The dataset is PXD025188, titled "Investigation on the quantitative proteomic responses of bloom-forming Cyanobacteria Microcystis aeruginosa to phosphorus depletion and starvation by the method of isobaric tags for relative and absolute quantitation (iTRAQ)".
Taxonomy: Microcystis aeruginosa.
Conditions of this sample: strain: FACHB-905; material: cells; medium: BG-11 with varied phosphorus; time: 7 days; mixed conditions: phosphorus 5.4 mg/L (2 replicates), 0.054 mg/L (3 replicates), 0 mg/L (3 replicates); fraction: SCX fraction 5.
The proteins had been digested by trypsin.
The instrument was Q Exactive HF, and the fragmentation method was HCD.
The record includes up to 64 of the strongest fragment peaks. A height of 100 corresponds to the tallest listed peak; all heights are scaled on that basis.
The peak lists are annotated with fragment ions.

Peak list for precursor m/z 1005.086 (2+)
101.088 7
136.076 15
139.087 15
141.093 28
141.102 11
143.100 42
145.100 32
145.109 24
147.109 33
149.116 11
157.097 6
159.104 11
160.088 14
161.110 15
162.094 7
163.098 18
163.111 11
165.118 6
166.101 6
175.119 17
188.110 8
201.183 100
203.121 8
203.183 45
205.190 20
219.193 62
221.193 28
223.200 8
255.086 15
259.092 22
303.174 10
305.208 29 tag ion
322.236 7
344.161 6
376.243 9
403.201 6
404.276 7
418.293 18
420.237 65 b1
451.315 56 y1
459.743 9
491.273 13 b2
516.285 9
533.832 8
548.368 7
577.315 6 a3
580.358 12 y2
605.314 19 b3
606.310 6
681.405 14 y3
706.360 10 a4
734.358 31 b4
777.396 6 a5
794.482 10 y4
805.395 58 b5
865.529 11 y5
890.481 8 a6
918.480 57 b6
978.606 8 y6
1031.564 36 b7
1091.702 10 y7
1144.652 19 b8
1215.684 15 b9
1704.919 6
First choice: (itraq8)-DANEAIILALTEK(itraq8), very strong, 99%
Calculated monoisotopic mass: 2008.1666 Da
Bonds covered: 12 of 12
Species: Microcystis aeruginosa
Measured neutral mass: 2008.157 Da
Order not fixed by the main ion series: none